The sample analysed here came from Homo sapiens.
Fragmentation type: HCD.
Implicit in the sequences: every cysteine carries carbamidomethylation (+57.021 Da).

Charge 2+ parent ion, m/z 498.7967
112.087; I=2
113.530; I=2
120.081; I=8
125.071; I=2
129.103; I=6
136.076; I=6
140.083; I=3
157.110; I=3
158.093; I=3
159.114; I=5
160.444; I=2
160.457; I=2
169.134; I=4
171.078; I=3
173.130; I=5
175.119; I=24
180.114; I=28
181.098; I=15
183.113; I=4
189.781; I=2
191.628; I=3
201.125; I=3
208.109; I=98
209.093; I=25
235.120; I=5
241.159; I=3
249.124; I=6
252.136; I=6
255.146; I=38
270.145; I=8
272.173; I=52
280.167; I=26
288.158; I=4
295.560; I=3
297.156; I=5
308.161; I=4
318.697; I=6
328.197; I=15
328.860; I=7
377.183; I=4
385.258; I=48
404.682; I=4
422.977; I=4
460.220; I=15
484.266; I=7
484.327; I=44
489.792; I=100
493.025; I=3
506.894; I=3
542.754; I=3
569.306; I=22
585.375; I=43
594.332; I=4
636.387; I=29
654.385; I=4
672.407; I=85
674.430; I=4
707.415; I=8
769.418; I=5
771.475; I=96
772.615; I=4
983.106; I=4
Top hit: QPVSTVLPR
Confidence: 99%
Other candidates: none
PTMs: none; Molecular formula: C44H77N13O13; Theoretical neutral mass: 995.5764 Da; Precursor error: +2.5 ppm; Matched intensity: 72%; Bonds covered: 7 of 8; Source protein: Transmembrane protein 200A (TMEM200A, Q86VY9); Residues: 339-347; Species: Homo sapiens; Neutral mass: 995.579 Da; Residues the ladder does not order: Q1-P2
Fragment ions: 112.087 [imm(R-NH3)], 157.110 [y1-H2O], 158.093 [y1-NH3], 173.130 [internal-TV-CO], 175.119 [y1], 183.113 [internal-TV-H2O], 201.125 [internal-TV], 208.109 [b2-H2O], 209.093 [b2-NH3], 255.146 [y2-NH3], 270.145 [internal-VST-H2O], 272.173 [y2], 288.158 [internal-VST], 308.161 [b3-NH3], 328.197 [y6-NH3++], 385.258 [y3], 484.327 [y4], 489.792 [precursor-H2O++], 585.375 [y5], 594.332 [b6-H2O], 672.407 [y6], 707.415 [b7-H2O], 771.475 [y7]